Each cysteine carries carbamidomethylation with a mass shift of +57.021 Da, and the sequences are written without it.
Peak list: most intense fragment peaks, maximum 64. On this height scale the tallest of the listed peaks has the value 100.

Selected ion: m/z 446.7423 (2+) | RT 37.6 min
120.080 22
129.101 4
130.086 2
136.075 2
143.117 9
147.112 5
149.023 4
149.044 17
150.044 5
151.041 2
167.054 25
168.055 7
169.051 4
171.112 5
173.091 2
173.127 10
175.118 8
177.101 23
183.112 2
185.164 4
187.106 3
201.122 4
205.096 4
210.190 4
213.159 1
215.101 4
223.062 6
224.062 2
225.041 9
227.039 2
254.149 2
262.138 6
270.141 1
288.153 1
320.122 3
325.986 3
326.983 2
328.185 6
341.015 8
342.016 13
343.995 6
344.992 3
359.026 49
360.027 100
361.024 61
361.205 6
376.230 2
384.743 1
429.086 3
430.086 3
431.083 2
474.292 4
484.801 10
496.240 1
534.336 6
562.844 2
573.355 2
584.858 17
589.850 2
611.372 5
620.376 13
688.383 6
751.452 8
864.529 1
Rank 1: GFDVIVDK
Est. probability: 0.90
Chemical formula: C41H65N9O13
Calculated mass: 891.4702 Da
Mass error: -0.2 ppm
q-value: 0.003
Precursor neutral mass: 891.470 Da
What each peak is: y1 147.112; y2 262.138; y3 361.205; y4 474.292; y5 573.355; y6 688.383; b2 205.096; b3 320.122; y1-H2O 129.101; y1-NH3 130.086; a2 177.101; immonium F 120.080

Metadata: Peptides were produced with trypsin as the protease. Data were collected on Q Exactive HF-X.